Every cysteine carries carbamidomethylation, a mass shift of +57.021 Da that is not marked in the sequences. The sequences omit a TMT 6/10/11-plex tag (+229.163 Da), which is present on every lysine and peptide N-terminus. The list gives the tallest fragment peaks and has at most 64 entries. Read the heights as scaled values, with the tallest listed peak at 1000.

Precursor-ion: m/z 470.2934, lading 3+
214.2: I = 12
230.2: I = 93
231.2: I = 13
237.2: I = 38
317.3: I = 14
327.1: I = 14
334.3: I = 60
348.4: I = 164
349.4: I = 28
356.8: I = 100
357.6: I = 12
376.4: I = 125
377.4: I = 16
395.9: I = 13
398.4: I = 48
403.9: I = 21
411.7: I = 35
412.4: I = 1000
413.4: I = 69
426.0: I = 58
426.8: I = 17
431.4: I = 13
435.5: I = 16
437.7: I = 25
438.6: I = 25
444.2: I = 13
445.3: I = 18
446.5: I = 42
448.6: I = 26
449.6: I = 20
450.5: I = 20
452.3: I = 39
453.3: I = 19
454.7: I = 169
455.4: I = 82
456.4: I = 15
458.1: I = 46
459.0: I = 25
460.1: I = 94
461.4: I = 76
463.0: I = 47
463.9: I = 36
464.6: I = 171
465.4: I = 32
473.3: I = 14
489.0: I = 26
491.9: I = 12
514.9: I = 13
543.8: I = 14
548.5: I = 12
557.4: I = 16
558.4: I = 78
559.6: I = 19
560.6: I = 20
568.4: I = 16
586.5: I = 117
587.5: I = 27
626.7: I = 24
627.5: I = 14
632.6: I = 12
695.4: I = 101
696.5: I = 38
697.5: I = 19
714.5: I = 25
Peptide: SQLHQLPK
Probability: 99%
Modifications: only the fixed ones
Calculated mass: 1407.8604 Da
Precursor mass error: -1.4 ppm
Share of listed intensity explained: 56%
Backbone bonds with an ion: 4 of 7
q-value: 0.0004
From protein: Low-density lipoprotein receptor-related protein 8 (LRP8, Q14114)
Species: Homo sapiens
Stretches of unproven order: S1-L3, L6-P7
Fragment matches: 348.4 [b4++]; 376.4 [y1]; 377.4 [y1 isotope]; 412.4 [b5++]; 455.4 [y2-H2O]; 456.4 [y2-H2O isotope]; 460.1 [b6-H2O++]; 464.6 [precursor-H2O+++]; 558.4 [b3]; 586.5 [y3]; 587.5 [y3 isotope]; 695.4 [b4]; 696.5 [b4 isotope]; 714.5 [y4]

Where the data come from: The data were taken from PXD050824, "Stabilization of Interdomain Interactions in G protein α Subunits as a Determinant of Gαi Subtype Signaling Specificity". Source species: Homo sapiens. Proteins were subjected to digestion with trypsin. Instrument: Orbitrap Fusion; fragmentation: CID. Low-resolution MS/MS; allow 0.5 m/z on fragment masses.